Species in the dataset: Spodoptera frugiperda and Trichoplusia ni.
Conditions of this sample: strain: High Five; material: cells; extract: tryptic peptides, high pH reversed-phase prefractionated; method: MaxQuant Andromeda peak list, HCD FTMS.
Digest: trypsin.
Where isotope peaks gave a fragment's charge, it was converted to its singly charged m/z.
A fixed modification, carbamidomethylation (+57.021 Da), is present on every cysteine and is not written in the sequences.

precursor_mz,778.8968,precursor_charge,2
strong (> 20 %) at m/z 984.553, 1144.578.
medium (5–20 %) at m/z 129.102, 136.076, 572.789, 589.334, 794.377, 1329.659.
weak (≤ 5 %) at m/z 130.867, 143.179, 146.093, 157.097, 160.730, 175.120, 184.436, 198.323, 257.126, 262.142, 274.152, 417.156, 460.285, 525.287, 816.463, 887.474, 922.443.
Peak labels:
mz,ion
175.120,y1+ +R
460.285,y4+ +ALT
589.334,y5+ +E
816.463,y7+ +NL
984.553,y9+ +PA
1144.578,y10+ +C
572.789,y10++
1329.659,y12+ +GQ
157.097,b2+ +GV
129.102,a2+
257.126,int. AGQ
417.156,int. AGQC
Rank 1: GVAGQCPANLEALTR
Reliability: near certain, 99%
PTMs: only the fixed ones
Chemical formula: C64H109N21O22S
Intensity explained: 82%
Cleavages seen: 8 of 14
Measured neutral mass: 1555.779 Da
Order not shown by the fragments: G1-V2, G4-Q5, P7-A8, N9-L10, A12-T14